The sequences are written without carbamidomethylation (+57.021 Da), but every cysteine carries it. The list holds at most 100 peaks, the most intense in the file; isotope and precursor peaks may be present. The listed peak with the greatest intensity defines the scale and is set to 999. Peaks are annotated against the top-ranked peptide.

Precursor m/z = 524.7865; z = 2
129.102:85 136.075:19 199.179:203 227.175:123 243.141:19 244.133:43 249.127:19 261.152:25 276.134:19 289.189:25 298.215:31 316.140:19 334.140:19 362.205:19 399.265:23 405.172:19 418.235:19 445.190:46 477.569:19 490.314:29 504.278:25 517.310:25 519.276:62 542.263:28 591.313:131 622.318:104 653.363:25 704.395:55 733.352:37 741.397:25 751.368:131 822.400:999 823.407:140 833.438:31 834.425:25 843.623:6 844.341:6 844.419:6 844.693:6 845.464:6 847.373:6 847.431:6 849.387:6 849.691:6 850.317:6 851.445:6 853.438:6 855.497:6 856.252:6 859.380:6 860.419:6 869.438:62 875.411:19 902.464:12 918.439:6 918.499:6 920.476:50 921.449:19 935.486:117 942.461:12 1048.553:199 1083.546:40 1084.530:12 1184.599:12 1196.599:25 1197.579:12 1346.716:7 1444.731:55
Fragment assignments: 289.189 = y3 +AAK, 418.235 = y4 +E, 622.318 = y6 +GF, 751.368 = y7 +E, 822.400 = y8 +A, 935.486 = y9 +I, 227.175 = b2 +II, 298.215 = b3 +A, 902.464 = b9, 129.102 = y1-H2O, 733.352 = y7-H2O, 199.179 = a2, 334.140 = int(EGF), 823.407 = y8 M+1
First choice: IIAEGFEAAK (confidence 99%)
PTMs: none
Monoisotopic mass: 1047.5601 Da
Matched intensity: 60%
Bond coverage: 7 of 9
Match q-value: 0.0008
Neutral mass: 1047.558 Da

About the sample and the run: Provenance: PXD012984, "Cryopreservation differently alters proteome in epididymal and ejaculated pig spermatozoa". This one is from Sus scrofa domesticus. Experimental condition: material: spermatozoa. The sample was digested using trypsin. Spectra from TripleTOF 5600.